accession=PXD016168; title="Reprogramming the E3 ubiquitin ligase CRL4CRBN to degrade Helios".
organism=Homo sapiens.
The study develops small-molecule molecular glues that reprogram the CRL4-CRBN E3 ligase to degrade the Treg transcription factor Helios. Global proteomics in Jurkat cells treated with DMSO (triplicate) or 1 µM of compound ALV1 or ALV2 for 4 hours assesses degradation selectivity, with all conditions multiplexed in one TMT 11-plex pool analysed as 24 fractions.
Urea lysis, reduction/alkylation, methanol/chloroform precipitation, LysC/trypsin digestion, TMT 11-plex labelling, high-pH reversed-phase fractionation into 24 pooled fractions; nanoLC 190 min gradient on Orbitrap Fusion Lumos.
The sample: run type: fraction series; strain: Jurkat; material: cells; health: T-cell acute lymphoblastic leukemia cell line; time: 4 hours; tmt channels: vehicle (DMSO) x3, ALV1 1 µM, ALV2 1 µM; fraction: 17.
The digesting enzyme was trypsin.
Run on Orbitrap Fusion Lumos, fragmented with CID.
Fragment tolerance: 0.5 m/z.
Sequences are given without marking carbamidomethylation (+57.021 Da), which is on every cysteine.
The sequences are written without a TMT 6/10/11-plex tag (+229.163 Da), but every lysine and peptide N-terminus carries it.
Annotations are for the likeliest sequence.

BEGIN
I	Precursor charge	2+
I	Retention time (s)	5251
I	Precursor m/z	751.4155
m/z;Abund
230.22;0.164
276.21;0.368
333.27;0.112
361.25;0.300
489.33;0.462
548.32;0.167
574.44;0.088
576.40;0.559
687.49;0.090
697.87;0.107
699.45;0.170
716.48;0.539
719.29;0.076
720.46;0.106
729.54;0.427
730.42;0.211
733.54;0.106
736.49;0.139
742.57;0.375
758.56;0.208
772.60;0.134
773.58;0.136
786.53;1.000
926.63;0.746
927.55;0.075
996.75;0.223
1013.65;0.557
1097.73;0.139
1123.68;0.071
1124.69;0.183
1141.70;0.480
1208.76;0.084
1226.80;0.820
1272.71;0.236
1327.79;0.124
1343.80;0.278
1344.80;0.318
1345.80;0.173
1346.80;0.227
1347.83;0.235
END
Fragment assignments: 276.21: y2 +TR, 716.48: y6, 926.63: y8 +PI, 1013.65: y9 +S, 1141.70: y10 +Q, 361.25: b1 +M, 489.33: b2 +Q, 576.40: b3 +S, 786.53: b5 +PI, 996.75: b7 +PL, 1097.73: b8 +T, 1226.80: b9 +E, 1327.79: b10 +T, 699.45: y6-NH3, 1123.68: y10-H2O, 1124.69: y10-NH3, 1208.76: b9-H2O, 333.27: a1, 548.32: a3, 758.56: a5, 742.57: precursor-H2O 2+, 927.55: y8 13C
Assignment: MQSPIPLTETR 99%
PTMs: only the fixed ones
Calculated monoisotopic mass: 1500.8173 Da
From protein: Cytoplasmic tRNA 2-thiolation protein 2 (CTU2, Q2VPK5)
Species: Homo sapiens
Peptide ends: one end was not made by the enzyme
Order not shown by the fragments: P4-I5, P6-L7